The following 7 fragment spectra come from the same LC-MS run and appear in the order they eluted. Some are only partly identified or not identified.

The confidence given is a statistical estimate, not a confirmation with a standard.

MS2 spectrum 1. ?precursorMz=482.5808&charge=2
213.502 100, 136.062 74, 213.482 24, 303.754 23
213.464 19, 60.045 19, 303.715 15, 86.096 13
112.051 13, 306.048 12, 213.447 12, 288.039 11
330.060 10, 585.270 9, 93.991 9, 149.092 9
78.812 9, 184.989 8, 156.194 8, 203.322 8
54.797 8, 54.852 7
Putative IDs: unassigned
Measured neutral mass: 963.147 Da

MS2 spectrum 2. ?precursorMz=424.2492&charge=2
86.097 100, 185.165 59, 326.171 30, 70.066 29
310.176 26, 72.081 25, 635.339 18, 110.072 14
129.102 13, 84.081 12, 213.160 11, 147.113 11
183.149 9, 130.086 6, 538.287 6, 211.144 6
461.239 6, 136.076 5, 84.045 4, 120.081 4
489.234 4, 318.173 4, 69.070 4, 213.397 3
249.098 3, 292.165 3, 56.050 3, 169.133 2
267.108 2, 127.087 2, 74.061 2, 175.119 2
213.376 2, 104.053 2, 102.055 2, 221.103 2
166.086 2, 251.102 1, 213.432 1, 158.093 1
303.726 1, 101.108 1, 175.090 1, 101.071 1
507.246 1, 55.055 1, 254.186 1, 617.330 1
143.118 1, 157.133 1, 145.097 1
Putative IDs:
1) IVPLDYK	60%
2) another sequence or form	40%
Measured neutral mass: 846.484 Da
Fragment ions:
147.11 y1+
310.18 y2+
538.29 y4+
635.34 y5+
318.17 y5++
213.16 b2+
129.10 y1-H2O+
130.09 y1-NH3+
292.17 y2-H2O+
617.33 y5-H2O+
185.17 a2+
183.15 int PL-CO
211.14 int PL
326.17 int PLD
489.23 int PLDY
70.07 immonium P
72.08 immonium V
84.08 immonium K-NH3
86.10 immonium L/I
101.11 immonium K
136.08 immonium Y

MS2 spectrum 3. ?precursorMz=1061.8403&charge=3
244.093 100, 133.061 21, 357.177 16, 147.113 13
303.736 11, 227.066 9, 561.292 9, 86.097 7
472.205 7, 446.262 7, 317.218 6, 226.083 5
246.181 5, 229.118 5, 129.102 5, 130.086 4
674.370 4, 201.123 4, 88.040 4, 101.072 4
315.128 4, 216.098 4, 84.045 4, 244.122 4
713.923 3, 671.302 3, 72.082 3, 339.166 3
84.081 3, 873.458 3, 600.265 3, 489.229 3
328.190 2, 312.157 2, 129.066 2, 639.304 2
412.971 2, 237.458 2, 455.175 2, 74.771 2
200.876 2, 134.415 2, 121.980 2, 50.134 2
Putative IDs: no reliable match
Measured neutral mass: 3182.499 Da

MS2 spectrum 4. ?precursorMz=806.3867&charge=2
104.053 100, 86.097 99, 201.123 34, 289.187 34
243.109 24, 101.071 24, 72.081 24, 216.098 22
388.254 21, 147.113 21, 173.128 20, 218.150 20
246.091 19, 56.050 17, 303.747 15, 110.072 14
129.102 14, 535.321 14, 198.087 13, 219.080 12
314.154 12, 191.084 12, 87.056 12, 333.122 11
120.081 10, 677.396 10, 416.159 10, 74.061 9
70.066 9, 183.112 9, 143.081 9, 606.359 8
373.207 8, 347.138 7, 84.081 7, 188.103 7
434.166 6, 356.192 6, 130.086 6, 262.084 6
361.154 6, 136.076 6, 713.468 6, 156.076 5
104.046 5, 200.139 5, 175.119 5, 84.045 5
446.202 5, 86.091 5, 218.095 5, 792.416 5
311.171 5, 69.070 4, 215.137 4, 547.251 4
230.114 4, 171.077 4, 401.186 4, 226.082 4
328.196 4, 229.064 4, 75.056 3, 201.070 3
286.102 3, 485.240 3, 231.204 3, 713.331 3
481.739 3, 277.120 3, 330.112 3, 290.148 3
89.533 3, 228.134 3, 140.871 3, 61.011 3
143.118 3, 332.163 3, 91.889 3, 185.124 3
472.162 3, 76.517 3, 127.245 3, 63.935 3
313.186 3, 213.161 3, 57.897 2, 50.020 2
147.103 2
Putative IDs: none found
Measured neutral mass: 1610.759 Da

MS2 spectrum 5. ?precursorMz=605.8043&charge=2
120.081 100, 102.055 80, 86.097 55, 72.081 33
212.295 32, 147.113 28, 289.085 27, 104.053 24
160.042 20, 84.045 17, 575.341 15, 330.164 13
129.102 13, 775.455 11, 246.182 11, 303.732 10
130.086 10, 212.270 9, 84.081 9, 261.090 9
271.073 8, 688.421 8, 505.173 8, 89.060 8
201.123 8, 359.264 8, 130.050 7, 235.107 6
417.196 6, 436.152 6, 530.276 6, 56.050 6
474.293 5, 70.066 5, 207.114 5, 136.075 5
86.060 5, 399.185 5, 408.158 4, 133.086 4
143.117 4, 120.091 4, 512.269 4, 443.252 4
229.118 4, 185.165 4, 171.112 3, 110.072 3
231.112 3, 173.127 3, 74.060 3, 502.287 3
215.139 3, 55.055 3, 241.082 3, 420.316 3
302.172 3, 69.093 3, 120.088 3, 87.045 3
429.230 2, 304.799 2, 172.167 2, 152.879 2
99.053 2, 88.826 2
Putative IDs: no peptide assigned
Measured neutral mass: 1209.594 Da

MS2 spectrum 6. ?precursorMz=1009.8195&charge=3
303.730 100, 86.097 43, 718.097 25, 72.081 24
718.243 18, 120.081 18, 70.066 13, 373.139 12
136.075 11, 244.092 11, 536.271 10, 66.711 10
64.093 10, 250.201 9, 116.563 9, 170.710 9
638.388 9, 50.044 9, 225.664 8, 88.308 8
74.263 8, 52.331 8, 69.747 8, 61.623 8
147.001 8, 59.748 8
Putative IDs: no reliable match
Measured neutral mass: 3026.437 Da

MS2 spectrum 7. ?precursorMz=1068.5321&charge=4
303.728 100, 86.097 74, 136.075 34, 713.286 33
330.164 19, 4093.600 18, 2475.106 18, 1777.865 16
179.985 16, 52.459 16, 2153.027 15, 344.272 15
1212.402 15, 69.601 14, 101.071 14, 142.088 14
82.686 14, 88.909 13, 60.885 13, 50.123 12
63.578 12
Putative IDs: unassigned
Measured neutral mass: 4270.099 Da

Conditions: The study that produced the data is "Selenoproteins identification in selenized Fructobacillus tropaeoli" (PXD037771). Sample species: Fructobacillus tropaeoli. Cell-free extract separated by SEC (Superdex 200) with ICP-MS detection of Se; main peak collected, reduced (DTT), alkylated (iodoacetamide), trypsin digested on filter; nanoLC C18 90 min gradient, Q Exactive HF MS/MS. The sample: strain: CRL 2034; material: cell-free extract; medium: MRSf; time: 24 h growth; extract: size-exclusion chromatography selenium peak fraction, trypsin digest. The proteins had been digested by trypsin. Acquisition: HCD on Q Exactive HF.